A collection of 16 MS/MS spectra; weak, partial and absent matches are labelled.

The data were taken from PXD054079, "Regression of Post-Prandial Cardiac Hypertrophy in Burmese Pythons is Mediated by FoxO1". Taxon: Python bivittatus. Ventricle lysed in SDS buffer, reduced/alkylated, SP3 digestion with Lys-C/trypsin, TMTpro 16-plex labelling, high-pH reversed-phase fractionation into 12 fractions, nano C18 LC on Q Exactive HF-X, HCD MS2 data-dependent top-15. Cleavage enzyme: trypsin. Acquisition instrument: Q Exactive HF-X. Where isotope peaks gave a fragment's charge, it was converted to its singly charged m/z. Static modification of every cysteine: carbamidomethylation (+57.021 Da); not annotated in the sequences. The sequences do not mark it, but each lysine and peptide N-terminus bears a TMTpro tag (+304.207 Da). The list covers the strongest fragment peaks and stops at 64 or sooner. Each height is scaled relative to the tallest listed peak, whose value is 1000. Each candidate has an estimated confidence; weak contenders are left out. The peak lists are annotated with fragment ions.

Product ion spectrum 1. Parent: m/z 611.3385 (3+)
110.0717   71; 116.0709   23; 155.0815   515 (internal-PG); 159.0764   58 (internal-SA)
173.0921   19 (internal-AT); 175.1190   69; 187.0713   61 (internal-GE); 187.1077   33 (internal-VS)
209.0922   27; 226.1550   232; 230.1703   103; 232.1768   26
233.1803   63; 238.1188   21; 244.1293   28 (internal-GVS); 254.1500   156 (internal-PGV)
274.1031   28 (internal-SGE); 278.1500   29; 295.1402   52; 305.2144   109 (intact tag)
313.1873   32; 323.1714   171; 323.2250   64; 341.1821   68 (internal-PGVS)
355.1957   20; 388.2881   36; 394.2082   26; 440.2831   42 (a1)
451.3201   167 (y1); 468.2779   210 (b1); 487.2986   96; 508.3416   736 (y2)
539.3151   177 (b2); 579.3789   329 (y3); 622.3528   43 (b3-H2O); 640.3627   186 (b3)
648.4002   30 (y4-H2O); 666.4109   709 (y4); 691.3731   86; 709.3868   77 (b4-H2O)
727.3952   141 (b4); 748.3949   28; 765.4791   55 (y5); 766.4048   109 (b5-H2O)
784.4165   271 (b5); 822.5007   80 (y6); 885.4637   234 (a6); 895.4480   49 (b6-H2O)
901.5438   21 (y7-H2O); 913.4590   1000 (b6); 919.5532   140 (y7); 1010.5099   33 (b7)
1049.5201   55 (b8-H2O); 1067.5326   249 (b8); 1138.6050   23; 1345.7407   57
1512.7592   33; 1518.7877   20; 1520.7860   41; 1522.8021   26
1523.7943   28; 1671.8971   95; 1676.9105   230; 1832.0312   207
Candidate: YATSGEPGVSAGK - 0.99
Mods: only the fixed ones
Mass error: -2.0 ppm
Bonds covered: 12 of 12
From protein: MICOS complex subunit MIC60 (IMMT, A0A9F2RAL8)

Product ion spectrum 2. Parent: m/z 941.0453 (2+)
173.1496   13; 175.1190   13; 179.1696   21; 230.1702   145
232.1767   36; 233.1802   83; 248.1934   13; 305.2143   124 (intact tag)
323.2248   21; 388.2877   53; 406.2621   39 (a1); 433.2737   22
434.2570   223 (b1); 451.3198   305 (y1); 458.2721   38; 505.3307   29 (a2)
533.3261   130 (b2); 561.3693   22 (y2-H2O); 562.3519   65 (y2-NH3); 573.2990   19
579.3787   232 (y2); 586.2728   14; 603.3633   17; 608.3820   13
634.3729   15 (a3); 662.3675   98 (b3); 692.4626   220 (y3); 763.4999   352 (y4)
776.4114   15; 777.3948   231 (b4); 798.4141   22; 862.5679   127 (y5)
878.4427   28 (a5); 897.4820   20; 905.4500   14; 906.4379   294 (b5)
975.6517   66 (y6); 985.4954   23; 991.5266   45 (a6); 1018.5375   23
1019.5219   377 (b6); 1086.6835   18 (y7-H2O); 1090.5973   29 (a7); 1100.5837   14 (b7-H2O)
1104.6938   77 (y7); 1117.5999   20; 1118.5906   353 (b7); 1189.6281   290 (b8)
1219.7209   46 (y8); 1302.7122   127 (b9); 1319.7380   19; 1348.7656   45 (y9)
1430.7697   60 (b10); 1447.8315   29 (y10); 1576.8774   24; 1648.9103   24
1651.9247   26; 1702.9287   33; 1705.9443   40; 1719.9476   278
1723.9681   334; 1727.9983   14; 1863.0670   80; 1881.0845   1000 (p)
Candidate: Q(+0.98)VEDELVALQK - 0.99
Mods: deamidation on Q1
Mass error: +0.5 ppm
Bonds covered: 10 of 10
From protein: Tropomyosin alpha-1 chain isoform X1 (LOC103049418, A0A9F2R1H3)

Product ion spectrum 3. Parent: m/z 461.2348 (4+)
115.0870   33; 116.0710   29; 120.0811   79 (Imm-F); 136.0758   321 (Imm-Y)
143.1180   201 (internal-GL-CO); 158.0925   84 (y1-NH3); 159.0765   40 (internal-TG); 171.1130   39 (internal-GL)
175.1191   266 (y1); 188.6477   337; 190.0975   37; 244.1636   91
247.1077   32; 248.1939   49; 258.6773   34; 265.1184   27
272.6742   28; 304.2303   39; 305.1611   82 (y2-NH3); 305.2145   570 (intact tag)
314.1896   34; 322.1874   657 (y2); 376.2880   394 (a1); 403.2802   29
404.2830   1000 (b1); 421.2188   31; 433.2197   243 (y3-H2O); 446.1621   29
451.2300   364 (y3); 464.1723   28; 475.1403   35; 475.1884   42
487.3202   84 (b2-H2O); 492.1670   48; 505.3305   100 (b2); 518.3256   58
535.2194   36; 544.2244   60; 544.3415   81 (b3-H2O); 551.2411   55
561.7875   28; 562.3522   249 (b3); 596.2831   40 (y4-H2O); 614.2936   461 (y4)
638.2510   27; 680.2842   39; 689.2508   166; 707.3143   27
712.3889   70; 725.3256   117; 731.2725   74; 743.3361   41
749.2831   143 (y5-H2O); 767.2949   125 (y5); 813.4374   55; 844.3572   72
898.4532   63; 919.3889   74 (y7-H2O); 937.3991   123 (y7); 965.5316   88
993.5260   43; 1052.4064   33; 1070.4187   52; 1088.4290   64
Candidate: VTGLTEGLEYEFR and an aluminium ion in place of three protons (+23.958 Da), position not fixed by the fragments - 0.90
From protein: Titin (TTN, A0A9F5I8Y1)

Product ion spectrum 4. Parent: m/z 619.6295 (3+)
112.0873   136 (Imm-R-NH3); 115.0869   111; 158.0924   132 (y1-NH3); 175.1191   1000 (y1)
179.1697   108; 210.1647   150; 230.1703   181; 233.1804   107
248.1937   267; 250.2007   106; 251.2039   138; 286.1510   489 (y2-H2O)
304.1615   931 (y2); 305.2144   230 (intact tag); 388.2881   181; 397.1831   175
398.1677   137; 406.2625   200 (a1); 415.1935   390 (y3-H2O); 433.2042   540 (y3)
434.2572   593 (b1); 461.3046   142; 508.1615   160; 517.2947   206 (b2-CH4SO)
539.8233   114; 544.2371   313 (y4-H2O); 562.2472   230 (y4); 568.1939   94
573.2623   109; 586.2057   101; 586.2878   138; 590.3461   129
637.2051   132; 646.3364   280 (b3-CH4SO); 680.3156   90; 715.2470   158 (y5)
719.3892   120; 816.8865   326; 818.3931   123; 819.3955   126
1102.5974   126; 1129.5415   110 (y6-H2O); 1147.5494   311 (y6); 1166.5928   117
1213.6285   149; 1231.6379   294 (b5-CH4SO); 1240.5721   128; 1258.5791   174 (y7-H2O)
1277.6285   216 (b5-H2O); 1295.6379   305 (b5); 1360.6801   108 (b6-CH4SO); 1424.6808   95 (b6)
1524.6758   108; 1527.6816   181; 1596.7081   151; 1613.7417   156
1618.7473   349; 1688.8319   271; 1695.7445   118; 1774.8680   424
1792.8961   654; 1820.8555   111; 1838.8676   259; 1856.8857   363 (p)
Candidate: EM(+15.99)EKEEEER with an aluminium ion in place of three protons (+23.958 Da); the site is not settled - 0.90
From protein: Troponin I, cardiac muscle (TNNI3, A0A9F2WJI2)

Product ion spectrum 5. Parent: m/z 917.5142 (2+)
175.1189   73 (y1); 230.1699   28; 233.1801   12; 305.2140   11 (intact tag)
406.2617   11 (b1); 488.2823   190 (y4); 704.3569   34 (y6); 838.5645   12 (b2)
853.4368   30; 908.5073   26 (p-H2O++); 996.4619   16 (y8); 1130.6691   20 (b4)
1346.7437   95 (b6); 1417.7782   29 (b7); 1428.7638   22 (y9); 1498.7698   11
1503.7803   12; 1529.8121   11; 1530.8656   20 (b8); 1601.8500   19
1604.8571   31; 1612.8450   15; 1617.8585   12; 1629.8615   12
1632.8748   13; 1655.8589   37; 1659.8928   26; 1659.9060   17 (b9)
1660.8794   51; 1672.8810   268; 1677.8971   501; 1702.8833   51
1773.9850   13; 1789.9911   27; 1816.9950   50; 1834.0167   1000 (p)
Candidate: TKYETDAIQ(+0.98)R - 0.99
Mods: deamidation on Q9
Mass error: +0.5 ppm
Bonds covered: 7 of 9

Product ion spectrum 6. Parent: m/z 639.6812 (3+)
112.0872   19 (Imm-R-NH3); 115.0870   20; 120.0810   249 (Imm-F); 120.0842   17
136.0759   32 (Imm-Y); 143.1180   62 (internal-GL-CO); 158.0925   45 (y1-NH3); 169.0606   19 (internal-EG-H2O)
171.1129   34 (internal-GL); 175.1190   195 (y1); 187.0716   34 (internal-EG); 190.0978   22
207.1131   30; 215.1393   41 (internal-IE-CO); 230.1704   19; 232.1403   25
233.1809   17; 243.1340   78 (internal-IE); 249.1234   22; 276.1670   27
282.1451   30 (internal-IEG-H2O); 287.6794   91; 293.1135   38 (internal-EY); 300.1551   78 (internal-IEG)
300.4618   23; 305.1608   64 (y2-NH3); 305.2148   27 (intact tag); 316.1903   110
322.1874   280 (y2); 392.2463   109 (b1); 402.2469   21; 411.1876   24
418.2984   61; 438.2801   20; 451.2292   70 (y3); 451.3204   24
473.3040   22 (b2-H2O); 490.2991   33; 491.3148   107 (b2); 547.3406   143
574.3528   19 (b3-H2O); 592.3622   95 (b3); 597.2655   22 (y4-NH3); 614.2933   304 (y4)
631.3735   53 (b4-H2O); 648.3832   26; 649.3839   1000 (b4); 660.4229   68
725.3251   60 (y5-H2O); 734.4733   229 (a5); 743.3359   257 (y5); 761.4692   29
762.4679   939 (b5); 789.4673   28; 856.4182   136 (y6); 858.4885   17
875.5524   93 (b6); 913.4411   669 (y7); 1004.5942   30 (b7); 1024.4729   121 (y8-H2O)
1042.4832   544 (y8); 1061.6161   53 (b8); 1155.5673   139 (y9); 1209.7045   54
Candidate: SVTGLIEGLEYEFR - 0.99
Mods: only the fixed ones
Mass error: +0.1 ppm
Bonds covered: 13 of 13
From protein: Titin (TTN, A0A9F5I8Y1)

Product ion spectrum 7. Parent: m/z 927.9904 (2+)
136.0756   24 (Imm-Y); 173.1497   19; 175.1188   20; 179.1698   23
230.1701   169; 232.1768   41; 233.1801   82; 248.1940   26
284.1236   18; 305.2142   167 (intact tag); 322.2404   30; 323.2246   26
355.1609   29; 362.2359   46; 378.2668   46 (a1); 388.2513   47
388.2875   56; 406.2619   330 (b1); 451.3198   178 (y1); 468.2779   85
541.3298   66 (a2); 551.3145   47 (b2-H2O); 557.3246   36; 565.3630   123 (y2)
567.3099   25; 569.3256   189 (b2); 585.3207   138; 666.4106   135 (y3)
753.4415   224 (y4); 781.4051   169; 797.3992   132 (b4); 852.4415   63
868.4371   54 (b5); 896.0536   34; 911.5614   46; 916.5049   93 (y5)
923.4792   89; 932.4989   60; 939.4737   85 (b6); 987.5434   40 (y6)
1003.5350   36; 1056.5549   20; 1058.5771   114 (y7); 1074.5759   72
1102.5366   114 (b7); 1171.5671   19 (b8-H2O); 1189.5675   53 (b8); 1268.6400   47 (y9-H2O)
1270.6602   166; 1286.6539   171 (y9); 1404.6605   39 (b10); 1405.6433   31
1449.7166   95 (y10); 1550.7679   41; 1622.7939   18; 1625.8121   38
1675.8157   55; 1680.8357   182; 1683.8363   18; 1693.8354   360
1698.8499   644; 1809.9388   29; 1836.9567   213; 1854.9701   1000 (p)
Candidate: TYP(+15.99)DAAYSTNK - 0.65

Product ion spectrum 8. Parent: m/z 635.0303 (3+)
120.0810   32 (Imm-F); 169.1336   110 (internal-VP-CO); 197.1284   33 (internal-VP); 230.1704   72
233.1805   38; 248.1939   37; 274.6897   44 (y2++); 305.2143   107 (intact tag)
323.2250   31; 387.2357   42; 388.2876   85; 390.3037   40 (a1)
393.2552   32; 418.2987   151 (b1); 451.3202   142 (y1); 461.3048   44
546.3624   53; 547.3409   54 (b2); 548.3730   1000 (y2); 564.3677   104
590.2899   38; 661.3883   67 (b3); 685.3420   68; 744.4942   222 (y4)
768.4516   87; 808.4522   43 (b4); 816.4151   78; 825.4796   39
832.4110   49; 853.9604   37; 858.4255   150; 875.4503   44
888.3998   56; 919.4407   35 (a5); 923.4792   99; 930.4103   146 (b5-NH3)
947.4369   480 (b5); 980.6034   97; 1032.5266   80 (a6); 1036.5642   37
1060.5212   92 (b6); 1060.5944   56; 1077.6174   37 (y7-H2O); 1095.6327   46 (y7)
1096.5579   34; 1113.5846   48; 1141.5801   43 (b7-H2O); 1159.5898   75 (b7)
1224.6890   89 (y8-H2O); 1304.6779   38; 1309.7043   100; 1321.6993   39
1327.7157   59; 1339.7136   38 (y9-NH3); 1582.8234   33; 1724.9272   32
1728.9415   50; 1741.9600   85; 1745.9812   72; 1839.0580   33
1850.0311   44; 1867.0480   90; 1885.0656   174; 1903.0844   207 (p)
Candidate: IENFDLVPVPK plus an aluminium ion in place of three protons (+23.958 Da), site not determined - 0.90
From protein: Gelsolin (GSN, A0A9F2QAA5)

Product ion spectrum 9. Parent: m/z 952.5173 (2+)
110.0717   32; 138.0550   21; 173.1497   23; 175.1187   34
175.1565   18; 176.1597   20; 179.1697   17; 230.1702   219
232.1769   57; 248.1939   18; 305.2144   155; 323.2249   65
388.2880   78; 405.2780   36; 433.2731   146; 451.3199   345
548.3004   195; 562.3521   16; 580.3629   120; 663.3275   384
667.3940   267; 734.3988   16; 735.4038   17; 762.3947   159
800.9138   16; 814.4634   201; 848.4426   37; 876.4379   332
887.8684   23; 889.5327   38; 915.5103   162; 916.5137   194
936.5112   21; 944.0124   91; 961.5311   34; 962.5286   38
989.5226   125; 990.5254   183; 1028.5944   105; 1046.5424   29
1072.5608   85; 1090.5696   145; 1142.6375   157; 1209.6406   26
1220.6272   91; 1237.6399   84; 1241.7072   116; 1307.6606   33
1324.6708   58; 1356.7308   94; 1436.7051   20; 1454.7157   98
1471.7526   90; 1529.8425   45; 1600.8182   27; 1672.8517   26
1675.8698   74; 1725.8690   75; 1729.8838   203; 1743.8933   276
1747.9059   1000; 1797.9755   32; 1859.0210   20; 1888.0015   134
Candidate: no reliable match

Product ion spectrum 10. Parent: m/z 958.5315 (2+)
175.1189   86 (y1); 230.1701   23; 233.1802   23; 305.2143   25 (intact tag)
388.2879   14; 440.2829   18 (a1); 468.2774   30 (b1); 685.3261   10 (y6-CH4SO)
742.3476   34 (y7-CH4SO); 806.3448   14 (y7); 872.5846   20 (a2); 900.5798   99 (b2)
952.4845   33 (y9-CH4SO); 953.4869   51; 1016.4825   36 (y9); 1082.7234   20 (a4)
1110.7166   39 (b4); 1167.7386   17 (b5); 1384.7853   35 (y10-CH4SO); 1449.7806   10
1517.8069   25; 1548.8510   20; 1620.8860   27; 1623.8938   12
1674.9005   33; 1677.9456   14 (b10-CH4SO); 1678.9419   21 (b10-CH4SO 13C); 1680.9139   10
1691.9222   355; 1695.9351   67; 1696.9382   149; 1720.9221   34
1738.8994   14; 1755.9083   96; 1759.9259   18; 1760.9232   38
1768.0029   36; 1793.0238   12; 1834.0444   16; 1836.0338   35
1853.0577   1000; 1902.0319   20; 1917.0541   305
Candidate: YKPIGPSQM(+15.99)DR - 0.70 / YKPIGP(+15.99)SQMDR - 0.05
Too few site-determining ions to place the modification firmly.

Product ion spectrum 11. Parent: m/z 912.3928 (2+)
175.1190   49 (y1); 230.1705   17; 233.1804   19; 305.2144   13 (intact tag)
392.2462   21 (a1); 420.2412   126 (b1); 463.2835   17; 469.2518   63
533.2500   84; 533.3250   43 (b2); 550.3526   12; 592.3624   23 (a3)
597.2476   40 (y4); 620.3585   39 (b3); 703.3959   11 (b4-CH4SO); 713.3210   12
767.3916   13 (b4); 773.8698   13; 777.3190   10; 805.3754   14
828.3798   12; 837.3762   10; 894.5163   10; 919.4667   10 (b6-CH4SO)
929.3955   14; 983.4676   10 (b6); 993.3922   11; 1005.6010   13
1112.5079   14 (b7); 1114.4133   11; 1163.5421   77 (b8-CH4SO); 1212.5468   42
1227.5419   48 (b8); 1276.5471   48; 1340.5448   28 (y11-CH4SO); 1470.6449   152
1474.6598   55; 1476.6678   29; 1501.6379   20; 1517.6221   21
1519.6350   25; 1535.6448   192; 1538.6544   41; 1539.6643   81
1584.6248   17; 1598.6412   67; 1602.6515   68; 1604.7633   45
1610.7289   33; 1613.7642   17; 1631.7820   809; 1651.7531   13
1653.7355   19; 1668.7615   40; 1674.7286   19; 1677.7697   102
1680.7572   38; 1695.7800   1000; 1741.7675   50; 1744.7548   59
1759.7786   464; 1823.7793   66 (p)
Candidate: DLSM(+15.99)SEEDQM(+31.99)MR - 0.25 / DLSM(+15.99)SEEDQMM(+31.99)R - 0.15
Too few site-determining ions to place the modification firmly.

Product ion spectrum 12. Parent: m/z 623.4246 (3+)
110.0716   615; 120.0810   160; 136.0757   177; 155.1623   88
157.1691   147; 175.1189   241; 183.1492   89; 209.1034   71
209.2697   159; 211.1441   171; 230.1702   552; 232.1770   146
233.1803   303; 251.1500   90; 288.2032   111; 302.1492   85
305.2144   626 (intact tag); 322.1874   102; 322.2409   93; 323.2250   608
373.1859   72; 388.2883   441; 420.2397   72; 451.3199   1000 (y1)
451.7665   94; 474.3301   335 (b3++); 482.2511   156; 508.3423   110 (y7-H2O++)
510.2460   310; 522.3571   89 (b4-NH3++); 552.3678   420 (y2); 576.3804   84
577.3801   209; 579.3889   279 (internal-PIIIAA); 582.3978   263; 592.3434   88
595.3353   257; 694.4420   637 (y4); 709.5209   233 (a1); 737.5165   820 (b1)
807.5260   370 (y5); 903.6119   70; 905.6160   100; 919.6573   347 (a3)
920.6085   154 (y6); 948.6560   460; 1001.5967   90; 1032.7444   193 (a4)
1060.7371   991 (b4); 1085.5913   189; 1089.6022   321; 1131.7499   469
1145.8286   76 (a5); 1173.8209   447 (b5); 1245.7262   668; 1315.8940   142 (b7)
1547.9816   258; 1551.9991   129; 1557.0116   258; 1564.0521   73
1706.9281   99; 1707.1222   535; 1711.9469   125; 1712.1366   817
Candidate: KPIIIAATK picked at isotope +1 - 0.99
Mods: only the fixed ones
Bonds covered: 6 of 8
From protein: Rho GTPase-activating protein 5 (ARHGAP5, A0A9F2R5X6)

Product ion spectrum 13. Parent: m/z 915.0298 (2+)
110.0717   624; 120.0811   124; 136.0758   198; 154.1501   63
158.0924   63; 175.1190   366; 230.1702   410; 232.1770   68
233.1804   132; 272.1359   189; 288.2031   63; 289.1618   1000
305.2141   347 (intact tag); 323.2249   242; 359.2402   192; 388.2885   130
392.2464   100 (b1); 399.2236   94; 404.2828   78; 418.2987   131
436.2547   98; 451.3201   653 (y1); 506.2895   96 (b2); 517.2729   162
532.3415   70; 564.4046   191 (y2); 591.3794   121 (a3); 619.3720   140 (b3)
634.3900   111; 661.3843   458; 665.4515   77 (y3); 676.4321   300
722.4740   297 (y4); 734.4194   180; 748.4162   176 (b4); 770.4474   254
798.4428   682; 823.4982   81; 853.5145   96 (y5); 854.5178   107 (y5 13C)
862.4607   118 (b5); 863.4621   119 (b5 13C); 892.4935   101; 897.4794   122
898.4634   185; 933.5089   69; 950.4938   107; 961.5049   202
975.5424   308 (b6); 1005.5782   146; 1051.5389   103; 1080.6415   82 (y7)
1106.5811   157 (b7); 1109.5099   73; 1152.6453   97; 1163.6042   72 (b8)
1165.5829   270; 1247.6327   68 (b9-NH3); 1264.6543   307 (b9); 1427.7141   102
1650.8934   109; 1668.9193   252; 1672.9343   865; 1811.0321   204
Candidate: SNIENLMGTLK picked at isotope +1 - 0.99
Mods: only the fixed ones
Bonds covered: 10 of 10
From protein: Dystonin (DST, A0A9F5N2J8)

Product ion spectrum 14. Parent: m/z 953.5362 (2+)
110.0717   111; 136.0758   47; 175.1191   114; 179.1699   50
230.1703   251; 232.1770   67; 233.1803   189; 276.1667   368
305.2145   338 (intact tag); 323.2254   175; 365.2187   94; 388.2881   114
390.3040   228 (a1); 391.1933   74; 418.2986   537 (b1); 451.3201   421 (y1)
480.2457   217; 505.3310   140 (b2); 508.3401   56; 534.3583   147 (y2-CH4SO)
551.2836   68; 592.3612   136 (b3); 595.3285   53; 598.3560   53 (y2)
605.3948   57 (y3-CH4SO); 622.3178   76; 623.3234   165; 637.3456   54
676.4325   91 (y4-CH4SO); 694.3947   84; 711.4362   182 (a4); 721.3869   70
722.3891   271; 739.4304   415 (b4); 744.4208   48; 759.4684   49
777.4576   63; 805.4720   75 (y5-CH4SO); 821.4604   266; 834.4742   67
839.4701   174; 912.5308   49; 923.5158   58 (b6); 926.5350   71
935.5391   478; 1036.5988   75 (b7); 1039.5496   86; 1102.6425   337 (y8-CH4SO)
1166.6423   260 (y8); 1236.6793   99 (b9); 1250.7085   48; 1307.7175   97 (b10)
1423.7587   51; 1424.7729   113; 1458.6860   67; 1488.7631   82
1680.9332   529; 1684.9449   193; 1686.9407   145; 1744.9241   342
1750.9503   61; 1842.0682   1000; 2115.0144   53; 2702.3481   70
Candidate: LSSFPSLEAAM(+15.99)K picked at isotope +1 - 0.99
Mods: oxidation on M11
Bonds covered: 9 of 11
From protein: Poly [ADP-ribose] polymerase (PARP3, A0A9F2NHX4)

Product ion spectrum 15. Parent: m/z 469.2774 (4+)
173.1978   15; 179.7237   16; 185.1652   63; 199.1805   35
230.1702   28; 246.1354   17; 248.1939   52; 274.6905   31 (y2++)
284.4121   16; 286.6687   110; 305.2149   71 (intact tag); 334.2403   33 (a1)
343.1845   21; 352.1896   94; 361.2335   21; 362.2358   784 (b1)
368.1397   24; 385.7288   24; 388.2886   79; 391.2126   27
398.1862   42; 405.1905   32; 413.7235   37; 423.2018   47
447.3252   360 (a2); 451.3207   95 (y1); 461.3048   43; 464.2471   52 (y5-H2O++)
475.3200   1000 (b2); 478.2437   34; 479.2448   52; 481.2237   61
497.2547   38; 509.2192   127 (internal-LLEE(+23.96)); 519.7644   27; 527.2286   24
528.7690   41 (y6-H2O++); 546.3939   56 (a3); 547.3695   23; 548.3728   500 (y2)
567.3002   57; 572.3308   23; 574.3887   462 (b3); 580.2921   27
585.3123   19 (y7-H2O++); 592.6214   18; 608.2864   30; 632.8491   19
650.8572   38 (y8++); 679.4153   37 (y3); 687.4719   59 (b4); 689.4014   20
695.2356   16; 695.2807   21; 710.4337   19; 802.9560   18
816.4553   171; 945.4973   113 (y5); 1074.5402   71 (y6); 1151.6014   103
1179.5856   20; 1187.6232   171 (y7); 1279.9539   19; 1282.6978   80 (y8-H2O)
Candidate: GIVLLEELMPK, carrying an aluminium ion in place of three protons (+23.958 Da) at an undetermined site - 0.90
From protein: Mitochondrial fission 1 protein (FIS1, A0A9F2R4C5)

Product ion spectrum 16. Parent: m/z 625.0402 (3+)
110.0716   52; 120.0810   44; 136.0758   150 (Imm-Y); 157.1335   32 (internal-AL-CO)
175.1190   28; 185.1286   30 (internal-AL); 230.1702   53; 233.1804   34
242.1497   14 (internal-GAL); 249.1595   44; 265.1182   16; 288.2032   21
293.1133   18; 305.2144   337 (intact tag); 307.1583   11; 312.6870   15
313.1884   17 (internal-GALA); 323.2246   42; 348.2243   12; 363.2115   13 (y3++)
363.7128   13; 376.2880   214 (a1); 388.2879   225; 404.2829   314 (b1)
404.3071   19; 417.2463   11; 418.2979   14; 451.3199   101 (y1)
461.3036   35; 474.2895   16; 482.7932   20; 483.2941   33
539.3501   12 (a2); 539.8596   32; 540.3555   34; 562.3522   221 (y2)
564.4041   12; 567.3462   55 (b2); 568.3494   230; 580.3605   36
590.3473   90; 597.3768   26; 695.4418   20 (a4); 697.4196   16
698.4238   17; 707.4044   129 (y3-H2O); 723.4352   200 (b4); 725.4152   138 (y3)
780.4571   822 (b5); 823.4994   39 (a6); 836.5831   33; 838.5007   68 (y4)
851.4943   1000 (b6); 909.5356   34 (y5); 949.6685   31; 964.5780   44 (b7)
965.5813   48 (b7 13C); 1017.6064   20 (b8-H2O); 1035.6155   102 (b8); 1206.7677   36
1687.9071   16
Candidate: VYGVGALALYE(-18.01)K - 0.85
Mods: dehydration on E11
Mass error: -1.0 ppm
Bonds covered: 10 of 11
From protein: ATP synthase subunit gamma (ATP5F1C, A0A9F2R707)